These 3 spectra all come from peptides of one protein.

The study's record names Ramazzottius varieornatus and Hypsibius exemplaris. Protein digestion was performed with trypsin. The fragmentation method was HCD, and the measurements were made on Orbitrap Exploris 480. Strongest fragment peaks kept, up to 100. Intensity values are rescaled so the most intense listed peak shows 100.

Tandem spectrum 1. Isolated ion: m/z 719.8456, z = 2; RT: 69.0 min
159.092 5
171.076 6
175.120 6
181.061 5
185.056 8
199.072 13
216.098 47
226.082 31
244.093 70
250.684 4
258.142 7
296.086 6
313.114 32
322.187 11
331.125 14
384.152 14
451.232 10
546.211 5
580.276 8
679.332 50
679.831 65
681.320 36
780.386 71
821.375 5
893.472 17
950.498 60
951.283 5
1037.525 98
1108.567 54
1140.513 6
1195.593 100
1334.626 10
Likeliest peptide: NESASGIVTEEFR - very high
Ions assigned: 175.120 is y1, 322.187 is y2, 451.232 is y3, 580.276 is y4, 681.320 is y5, 780.386 is y6, 893.472 is y7, 950.498 is y8, 1037.525 is y9, 1108.567 is y10, 1195.593 is y11, 244.093 is b2, 331.125 is b3, 546.211 is b6, 226.082 is b2-H2O, 313.114 is b3-H2O, 384.152 is b4-H2O, 216.098 is a2, 258.142 is int(SGI)

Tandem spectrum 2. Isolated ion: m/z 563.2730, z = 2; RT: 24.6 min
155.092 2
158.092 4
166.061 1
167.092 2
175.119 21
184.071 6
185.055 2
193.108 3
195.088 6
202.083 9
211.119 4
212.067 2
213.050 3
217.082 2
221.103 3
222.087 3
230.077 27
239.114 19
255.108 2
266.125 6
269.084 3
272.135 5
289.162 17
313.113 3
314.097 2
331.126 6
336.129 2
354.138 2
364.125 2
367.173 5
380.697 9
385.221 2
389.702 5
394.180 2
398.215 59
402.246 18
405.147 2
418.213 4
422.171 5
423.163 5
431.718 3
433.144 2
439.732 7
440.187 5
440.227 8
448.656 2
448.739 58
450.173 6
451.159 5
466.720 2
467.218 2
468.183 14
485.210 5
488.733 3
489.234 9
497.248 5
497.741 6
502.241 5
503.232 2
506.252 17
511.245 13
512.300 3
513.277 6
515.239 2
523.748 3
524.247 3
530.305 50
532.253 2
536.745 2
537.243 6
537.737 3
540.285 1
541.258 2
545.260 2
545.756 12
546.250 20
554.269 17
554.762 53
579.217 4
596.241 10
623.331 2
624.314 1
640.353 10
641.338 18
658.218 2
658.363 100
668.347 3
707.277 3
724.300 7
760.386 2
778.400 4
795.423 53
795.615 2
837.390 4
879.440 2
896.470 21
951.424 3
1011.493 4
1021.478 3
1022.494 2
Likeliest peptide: NDTHQQLNR - very high
Ions assigned: 175.119 is y1, 289.162 is y2, 402.246 is y3, 530.305 is y4, 658.363 is y5, 795.423 is y6, 398.215 is y6^2, 896.470 is y7, 448.739 is y7^2, 1011.493 is y8, 506.252 is y8^2, 230.077 is b2, 331.126 is b3, 468.183 is b4, 596.241 is b5, 724.300 is b6, 837.390 is b7, 951.424 is b8, 158.092 is y1-NH3, 272.135 is y2-NH3, 385.221 is y3-NH3, 513.277 is y4-NH3, 641.338 is y5-NH3, 778.400 is y6-NH3, 389.702 is y6-NH3^2, 879.440 is y7-NH3, 439.732 is y7-H2O^2, 440.227 is y7-NH3^2, 497.248 is y8-H2O^2, 497.741 is y8-NH3^2, 212.067 is b2-H2O, 213.050 is b2-NH3, 313.113 is b3-H2O, 314.097 is b3-NH3, 450.173 is b4-H2O, 451.159 is b4-NH3, 579.217 is b5-NH3, 707.277 is b6-NH3, 354.138 is b6-NH3^2, 467.218 is b8-H2O^2, 202.083 is a2, 440.187 is a4, 554.269 is prec-H2O^2, 554.762 is prec-NH3^2, 211.119 is int(TH-CO), 217.082 is int(DT), 221.103 is int(TH-H2O), 239.114 is int(TH), 266.125 is int(HQ), 367.173 is int(THQ), 394.180 is int(HQQ)

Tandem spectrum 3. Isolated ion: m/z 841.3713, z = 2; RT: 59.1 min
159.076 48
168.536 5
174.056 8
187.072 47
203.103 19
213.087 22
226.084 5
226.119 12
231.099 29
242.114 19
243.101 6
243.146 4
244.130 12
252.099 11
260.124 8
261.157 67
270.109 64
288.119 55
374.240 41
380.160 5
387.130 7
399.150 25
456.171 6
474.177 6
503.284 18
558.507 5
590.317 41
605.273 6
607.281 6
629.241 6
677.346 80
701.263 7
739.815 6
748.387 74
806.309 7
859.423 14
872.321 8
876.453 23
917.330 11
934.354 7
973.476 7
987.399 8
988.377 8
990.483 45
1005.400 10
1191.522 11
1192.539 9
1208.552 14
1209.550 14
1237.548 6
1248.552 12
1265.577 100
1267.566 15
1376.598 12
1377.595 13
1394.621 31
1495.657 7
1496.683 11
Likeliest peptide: DATEGW[Dioxidation]NQASSELNK - high
Ions assigned: 261.157 is y2, 374.240 is y3, 503.284 is y4, 590.317 is y5, 677.346 is y6, 748.387 is y7, 876.453 is y8, 990.483 is y9, 1208.552 is y10, 1265.577 is y11, 1394.621 is y12, 1495.657 is y13, 187.072 is b2, 288.119 is b3, 474.177 is b5, 806.309 is b7, 934.354 is b8, 1005.400 is b9, 243.146 is y2-H2O, 244.130 is y2-NH3, 859.423 is y8-NH3, 973.476 is y9-NH3, 1191.522 is y10-NH3, 1248.552 is y11-NH3, 1376.598 is y12-H2O, 1377.595 is y12-NH3, 739.815 is y13-NH3^2, 270.109 is b3-H2O, 399.150 is b4-H2O, 456.171 is b5-H2O, 917.330 is b8-NH3, 988.377 is b9-NH3, 159.076 is a2, 260.124 is a3, 203.103 is int(TE-CO), 213.087 is int(TE-H2O), 231.099 is int(TE), 1209.550 is y10 13C

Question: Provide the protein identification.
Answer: Uncharacterized protein (RvY_04649, A0A1D1UZ04, Ramazzottius varieornatus).

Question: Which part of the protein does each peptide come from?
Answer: NESASGIVTEEFR (23-35), DATEGWNQASSELNK (252-266), NDTHQQLNR (398-406).

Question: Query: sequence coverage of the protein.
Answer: The covered part amounts to 37 of 472 residues (8%).